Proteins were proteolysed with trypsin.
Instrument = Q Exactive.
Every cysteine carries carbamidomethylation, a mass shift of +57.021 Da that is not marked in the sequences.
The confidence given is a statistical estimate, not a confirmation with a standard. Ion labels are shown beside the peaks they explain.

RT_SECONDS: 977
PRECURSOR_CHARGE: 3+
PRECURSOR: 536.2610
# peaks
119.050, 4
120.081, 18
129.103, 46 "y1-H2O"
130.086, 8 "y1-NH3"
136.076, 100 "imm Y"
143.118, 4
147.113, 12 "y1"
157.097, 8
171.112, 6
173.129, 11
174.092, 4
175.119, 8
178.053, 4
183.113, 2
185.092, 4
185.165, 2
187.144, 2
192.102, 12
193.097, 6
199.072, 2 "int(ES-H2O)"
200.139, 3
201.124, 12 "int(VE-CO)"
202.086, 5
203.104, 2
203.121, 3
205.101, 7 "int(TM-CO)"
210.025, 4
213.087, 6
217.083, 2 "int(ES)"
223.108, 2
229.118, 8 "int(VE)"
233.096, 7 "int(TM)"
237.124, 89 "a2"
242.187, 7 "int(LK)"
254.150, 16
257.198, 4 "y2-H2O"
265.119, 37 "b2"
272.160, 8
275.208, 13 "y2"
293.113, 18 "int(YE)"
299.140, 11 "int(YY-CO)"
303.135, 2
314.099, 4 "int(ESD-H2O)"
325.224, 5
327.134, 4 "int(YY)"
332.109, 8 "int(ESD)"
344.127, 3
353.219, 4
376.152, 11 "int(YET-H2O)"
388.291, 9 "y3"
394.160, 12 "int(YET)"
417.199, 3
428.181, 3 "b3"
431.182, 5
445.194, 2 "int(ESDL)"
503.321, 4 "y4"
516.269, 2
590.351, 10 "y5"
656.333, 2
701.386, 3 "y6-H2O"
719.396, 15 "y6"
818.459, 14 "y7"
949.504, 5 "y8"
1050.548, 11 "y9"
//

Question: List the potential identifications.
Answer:
1. TYYETMVESDLKK (0.99)

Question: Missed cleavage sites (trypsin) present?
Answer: 1, on the C-terminal side of K12.

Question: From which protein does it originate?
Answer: 26S proteasome non-ATPase regulatory subunit 2 homolog (LOC100799779, I1KEY6), residues 95 to 107.